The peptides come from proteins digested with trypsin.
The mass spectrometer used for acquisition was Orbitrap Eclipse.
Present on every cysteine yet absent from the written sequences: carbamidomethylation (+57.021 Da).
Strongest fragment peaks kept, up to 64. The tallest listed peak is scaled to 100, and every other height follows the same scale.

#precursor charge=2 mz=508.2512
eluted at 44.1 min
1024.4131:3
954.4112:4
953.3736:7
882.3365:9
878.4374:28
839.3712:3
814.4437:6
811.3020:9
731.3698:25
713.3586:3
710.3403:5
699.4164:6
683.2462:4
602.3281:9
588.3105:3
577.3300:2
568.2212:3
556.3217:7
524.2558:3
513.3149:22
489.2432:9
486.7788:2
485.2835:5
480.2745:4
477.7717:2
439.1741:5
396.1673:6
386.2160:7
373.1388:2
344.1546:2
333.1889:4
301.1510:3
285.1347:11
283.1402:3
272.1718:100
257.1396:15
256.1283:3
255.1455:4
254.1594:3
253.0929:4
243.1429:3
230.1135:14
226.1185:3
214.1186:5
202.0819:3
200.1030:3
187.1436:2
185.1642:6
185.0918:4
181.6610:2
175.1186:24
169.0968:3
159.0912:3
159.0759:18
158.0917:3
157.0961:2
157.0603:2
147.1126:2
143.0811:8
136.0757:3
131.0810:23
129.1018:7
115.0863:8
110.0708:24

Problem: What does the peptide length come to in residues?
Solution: A total of 9 residues.

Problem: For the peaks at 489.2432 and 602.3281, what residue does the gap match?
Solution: The residue mass of leucine or isoleucine (L/I) is 113.0841, which matches the gap of 113.0849.

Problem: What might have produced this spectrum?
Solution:
1) HFELGAADR: near certain, 99%

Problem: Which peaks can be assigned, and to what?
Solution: y_1 +R at 175.1186 | y_5 at 489.2432 | y_6 +L at 602.3281 | y_7 +E at 731.3698 | y_8 +F at 878.4374 | b_2 +HF at 285.1347 | y_1-NH3 at 158.0917 | y_3-NH3 at 344.1546 | y_7-H2O at 713.3586 | b_3-H2O at 396.1673 | a_2 at 257.1396 | int GAA at 200.1030 | immonium H at 110.0708
Probably co-isolated: SAAAAAGADEWHDPR/3 at m/z 508.90, with b_2 at 159.0759 | b_3 at 230.1135 | y_2 at 272.1718 | b_4 at 301.1510 | y_4 at 524.2558 | y_5 at 710.3403 | y_7 at 954.4112